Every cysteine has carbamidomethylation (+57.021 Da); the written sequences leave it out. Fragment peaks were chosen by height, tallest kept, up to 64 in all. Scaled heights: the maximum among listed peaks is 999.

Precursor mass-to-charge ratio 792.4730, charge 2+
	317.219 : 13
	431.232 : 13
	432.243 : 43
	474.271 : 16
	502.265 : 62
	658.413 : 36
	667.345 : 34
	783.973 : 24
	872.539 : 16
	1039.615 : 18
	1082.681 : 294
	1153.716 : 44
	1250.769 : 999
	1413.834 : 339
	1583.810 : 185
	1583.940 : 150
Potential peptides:
  GLYPAPLK[+86.0368]IIDAVK (good)
Calculated monoisotopic mass: 1582.9334 Da; Mass error: -1.3 ppm; Explained intensity: 89%; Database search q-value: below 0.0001; From protein: Trifunctional enzyme subunit alpha, mitochondrial (Hadha, Q8BMS1); Protein's organism: Mus musculus; Precursor neutral mass: 1582.931 Da; Order taken from the database: G1-L2, P6-L7, A12-K14
Peak labels: 1250.769 [y11+]; 1413.834 [y12+]; 1082.681 [y9+]; 1583.940 [p+]; 502.265 [b5+]; 1153.716 [y10+]; 432.243 [y4+]; 658.413 [y6+]; 1039.615 [b9+]; 474.271 [a5+]; 872.539 [y7+]; 317.219 [y3+]; 431.232 [b4+]

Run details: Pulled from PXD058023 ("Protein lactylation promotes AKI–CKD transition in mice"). The origin of the sample is Mus musculus. The sample: material: kidney. Protease used: trypsin. Instrument used: timsTOF Pro. The software merged each recognised isotope cluster into one peak at charge 1.